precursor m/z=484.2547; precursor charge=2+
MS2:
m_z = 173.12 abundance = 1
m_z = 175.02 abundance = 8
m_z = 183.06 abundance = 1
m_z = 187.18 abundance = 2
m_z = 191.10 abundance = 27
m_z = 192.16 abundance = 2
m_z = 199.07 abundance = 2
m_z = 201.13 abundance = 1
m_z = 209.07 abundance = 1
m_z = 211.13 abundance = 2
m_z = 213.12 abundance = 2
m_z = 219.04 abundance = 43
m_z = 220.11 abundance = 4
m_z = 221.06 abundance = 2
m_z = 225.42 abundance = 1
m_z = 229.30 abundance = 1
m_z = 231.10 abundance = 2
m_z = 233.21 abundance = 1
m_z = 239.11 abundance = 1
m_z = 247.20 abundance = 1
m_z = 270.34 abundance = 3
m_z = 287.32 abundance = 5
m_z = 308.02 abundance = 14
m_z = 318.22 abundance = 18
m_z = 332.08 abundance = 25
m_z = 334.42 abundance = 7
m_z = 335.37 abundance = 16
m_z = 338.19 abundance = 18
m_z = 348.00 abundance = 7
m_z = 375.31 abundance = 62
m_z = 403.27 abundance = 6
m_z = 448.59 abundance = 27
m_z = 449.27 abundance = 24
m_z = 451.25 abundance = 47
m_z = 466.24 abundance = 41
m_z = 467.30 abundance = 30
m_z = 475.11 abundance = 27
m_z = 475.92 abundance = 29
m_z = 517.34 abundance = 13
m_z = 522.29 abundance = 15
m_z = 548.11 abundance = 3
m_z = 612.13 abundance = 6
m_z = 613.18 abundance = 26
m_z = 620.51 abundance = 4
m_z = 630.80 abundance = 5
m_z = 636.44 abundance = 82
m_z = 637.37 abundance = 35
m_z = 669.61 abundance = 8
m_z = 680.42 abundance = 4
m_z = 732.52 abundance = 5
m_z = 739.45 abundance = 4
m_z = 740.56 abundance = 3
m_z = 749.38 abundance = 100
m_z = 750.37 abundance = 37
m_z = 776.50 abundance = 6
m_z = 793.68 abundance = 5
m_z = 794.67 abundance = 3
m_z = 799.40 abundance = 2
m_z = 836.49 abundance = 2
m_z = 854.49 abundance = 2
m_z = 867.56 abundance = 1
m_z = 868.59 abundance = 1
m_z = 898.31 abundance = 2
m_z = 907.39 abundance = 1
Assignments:
- 175.02: y1
- 191.10: a2
- 219.04: b2
- 332.08: b3
- 338.19: y2
- 375.31: y6^2
- 451.25: y3
- 475.11: prec-H2O^2
- 517.34: b5
- 522.29: y4
- 636.44: y5
- 637.37: y5 iso1
- 749.38: y6
- 750.37: y6 iso1
- 776.50: b7-NH3
Assignment: AFLNAIM(diox)R, 0.90
Modifications: dioxidation on M7
Chemical formula: C42H70N12O12S
Monoisotopic mass: 966.4957 Da
Error: -0.9 ppm

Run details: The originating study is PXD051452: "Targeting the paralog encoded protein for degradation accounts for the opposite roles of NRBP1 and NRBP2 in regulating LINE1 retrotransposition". Sample: Homo sapiens. Conditions of this sample: strain: MCF-7; material: cells; extract: immunoprecipitate, in-gel trypsin digest. Proteins were cut into peptides with trypsin. Low-resolution MS/MS; allow 0.5 m/z on fragment masses.